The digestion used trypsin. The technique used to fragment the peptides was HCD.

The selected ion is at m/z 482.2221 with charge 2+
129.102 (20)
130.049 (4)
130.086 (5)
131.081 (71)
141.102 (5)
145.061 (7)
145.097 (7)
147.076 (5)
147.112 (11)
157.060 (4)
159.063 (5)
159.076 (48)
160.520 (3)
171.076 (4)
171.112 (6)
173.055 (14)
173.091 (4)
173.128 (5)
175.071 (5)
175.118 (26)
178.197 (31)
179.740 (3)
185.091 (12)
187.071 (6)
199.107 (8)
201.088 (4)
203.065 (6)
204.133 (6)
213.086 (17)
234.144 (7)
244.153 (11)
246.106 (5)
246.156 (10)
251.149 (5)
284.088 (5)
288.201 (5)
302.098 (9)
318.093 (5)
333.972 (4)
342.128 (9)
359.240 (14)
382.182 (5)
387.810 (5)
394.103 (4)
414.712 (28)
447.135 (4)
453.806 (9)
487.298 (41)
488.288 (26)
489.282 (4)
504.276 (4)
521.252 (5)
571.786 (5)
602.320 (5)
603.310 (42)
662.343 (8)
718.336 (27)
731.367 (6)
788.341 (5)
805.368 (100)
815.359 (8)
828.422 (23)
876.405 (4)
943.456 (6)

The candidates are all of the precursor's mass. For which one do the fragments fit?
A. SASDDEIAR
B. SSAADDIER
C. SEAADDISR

Option: A; peptide: SASDDEIAR. Matches among the b and y ions: 9 for A, 5 for B and 2 for C.

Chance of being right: 99%
Fragment annotation:
131.081,a2
159.076,b2
175.071,SD-CO internal
175.118,y1
203.065,SD internal
246.106,b3
246.156,y2
318.093,SDD internal
359.240,y3
447.135,SDDE internal
603.310,y5
718.336,y6
788.341,y7-NH3
805.368,y7
876.405,y8